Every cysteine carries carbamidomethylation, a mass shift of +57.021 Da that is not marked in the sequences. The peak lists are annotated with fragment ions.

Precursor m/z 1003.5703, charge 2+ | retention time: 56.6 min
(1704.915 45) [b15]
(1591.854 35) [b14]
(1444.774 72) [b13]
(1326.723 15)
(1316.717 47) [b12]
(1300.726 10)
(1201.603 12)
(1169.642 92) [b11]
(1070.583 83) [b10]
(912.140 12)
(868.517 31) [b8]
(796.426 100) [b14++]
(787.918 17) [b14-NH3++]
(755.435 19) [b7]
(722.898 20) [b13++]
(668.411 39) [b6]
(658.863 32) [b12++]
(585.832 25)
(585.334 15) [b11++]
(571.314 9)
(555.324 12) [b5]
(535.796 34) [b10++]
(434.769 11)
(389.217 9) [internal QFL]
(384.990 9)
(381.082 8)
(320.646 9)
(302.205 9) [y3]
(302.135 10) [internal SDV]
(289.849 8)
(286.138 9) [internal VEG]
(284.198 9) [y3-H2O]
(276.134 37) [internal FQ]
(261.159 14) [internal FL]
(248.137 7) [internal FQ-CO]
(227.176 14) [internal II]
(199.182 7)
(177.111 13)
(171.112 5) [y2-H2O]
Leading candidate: RVEGIISLSDVFQFLLGL
Confidence: confident
Chemical formula: C94H152N22O26 | Matched intensity: 85% | Bonds covered: 10 of 17 | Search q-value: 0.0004 | Observed mass: 2005.126 Da | Order not fixed by the main ion series: R1-I5, S9-D10, L16-L18

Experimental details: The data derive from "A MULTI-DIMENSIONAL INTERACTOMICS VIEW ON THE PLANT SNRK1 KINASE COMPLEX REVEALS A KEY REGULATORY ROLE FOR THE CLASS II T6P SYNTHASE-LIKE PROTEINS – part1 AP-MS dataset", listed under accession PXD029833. This one is from Arabidopsis thaliana. Protein digestion was performed with trypsin.